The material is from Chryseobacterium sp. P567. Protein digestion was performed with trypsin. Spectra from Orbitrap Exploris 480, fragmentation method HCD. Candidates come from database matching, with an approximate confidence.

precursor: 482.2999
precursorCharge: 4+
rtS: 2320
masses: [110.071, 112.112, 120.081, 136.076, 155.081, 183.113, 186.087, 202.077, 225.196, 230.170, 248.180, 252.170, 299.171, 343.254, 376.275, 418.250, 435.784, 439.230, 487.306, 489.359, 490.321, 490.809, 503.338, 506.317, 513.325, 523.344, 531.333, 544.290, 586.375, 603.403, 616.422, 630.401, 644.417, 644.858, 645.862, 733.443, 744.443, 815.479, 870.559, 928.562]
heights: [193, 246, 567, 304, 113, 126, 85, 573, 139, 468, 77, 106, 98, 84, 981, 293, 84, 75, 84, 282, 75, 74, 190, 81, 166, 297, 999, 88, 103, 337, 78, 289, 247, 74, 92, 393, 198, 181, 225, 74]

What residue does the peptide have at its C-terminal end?
Lysine [K].

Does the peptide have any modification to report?
Yes - a TMT 6/10/11-plex tag on the N-terminus and a TMT 6/10/11-plex tag on K14.

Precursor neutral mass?
The m/z less the proton mass (1.00728), all multiplied by 4, is 1925.170 Da.

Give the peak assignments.
376.275  y1
489.359  y2
603.403  y3
870.559  y6
435.784  y6^2+
418.250  b2
531.333  b3
630.401  b4
744.443  b5
815.479  b6
928.562  b7
586.375  y3-NH3
513.325  b3-H2O
503.338  a3
155.081  internal PG
186.087  internal NA
299.171  internal NAL
230.170  intact tag

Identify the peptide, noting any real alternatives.
1. [TMT6plex]-STLVNALQPGLNLK[TMT6plex]: confident

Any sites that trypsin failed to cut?
No missed cleavages.

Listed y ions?
y1, y2, y3 and y6.

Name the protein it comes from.
Small ribosomal subunit biogenesis GTPase RsgA (rsgA, A0A1Z3VZA3, Chryseobacterium indologenes), residues 188 to 201 (other genes whose proteins hold it: 1).